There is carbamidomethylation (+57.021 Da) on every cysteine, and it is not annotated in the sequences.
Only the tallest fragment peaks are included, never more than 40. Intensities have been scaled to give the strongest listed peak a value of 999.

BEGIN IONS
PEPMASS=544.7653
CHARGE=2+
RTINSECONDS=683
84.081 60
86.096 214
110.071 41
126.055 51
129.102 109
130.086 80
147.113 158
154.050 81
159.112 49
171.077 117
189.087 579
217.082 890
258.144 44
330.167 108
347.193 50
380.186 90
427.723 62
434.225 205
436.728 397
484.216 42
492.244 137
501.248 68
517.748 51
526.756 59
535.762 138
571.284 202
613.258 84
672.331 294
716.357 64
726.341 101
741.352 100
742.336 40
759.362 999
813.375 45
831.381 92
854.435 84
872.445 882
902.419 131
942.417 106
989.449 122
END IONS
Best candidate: SELSTHSAEK - very strong
Modifications: none | Explained intensity: 86% | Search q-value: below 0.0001 | Neutral mass: 1087.516 Da
Matched peaks: immonium K-NH3 = 84.081 | immonium L/I = 86.096 | immonium H = 110.071 | y1-H2O = 129.102 | y1-NH3 = 130.086 | y1 = 147.113 | a2 = 189.087 | b2 = 217.082 | y2-H2O = 258.144 | b3 = 330.167 | y3 = 347.193 | y7^2 = 380.186 | y8-H2O^2 = 427.723 | y4 = 434.225 | y8^2 = 436.728 | y9-H2O^2 = 492.244 | y9^2 = 501.248 | precursor-H2O^2 = 535.762 | y5 = 571.284 | y6 = 672.331 | y7-H2O = 741.352 | b7 = 742.336 | y7 = 759.362 | b8 = 813.375 | y8-H2O = 854.435 | y8 = 872.445 | b9 = 942.417

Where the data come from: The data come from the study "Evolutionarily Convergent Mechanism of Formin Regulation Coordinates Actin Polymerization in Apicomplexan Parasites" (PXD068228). The specimen is from Toxoplasma gondii ME49. Recorded for this sample: strain: ME49; extract: in-gel tryptic digest. Proteolytic enzyme: trypsin. The spectra were recorded on Orbitrap Eclipse.